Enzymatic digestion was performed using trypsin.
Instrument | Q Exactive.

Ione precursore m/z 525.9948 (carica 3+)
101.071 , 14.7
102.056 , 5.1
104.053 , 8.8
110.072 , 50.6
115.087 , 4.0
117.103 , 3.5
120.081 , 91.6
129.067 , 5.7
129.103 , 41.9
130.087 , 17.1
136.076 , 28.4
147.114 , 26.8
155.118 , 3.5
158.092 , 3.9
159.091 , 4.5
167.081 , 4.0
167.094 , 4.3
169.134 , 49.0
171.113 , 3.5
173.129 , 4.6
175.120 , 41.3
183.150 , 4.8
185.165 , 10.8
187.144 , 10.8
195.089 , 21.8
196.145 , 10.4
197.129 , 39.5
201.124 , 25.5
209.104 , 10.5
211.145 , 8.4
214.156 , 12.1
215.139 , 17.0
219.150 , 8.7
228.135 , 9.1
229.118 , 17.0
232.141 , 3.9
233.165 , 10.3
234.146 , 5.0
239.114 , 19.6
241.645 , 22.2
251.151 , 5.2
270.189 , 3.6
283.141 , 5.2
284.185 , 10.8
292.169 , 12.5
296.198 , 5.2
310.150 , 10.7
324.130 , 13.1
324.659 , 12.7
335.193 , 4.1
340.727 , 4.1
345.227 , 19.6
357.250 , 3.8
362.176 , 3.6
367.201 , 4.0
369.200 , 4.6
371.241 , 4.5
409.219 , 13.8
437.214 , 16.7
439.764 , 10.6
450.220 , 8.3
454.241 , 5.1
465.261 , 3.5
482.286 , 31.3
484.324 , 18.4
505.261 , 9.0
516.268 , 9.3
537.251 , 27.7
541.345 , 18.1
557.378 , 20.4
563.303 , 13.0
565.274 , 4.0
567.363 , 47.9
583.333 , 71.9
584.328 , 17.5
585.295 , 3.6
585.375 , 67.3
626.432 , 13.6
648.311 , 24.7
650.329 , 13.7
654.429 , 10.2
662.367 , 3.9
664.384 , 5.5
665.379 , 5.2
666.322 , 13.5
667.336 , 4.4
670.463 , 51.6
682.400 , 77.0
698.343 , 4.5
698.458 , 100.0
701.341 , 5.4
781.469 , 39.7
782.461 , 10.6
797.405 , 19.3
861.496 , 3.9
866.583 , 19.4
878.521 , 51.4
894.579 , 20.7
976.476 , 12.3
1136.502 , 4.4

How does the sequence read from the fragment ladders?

With m/z 525.9948 and charge 3+, the precursor has a neutral mass of 1574.963 Da.

y series read C-terminus first; origin at water plus a proton (19.018):
y1 175.120: +156.102 = R
y3 345.227: +170.107 = possibly A + V, or G + L/I (order not shown)
y4 482.286: +137.059 = H
y5 583.333: +101.047 = T
y6 682.400: +99.067 = V
y7 781.469: +99.069 = V
y8 878.521: +97.052 = P
Delta mass, final y ion to intact peptide (MH+): 697.45 = a gap of unknown composition

Series: b; read from: N-terminus; start: a proton (1.007):
b2 270.189: +269.182 = possibly L/I + R (order not shown)
b3 371.241: +101.052 = T
b4 484.324: +113.083 = L/I
b5 585.375: +101.051 = T
b6 698.458: +113.083 = L/I
b8 894.579: +196.121 = possibly P + V (order not shown)

These steps get as far as {269.182}TLTLPVVTH{170.107}R, leaving the gaps open. Mass does not tell L from I, so L stands for either.

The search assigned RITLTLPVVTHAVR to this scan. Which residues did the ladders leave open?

RI weighs 269.185, for the gap of 269.182.
AV weighs 170.106, for the gap of 170.107.
Total: 1574.962 Da calculated, 1574.963 Da from the precursor.

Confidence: almost certain
Peak annotations: imm(H) 110.072 | y(1)-NH3 158.092 | int. PV-CO 169.134 | int. AV 171.113 | int. VT-CO 173.129 | y(1) 175.120 | int. LP-CO 183.150 | int. IT-CO 187.144 | int. PV 197.129 | int. VT 201.124 | int. HA 209.104 | int. LP 211.145 | int. IT 215.139 | int. TH 239.114 | y(4)++ 241.645 | b(2) 270.189 | b(5)-H2O++ 284.185 | y(5)++ 292.169 | int. PVV 296.198 | int. THA 310.150 | b(6)-H2O++ 340.727 | y(3) 345.227 | b(3) 371.241 | int. VTHA 409.219 | y(8)++ 439.764 | y(4)-NH3 465.261 | y(4) 482.286 | b(4) 484.324 | a(5) 557.378 | b(5)-H2O 567.363 | y(5) 583.333 | b(5) 585.375 | y(6)-H2O 664.384 | y(6)-NH3 665.379 | a(6) 670.463 | y(6) 682.400 | b(6) 698.458 | y(7) 781.469 | y(8)-NH3 861.496 | a(8) 866.583 | y(8) 878.521 | b(8) 894.579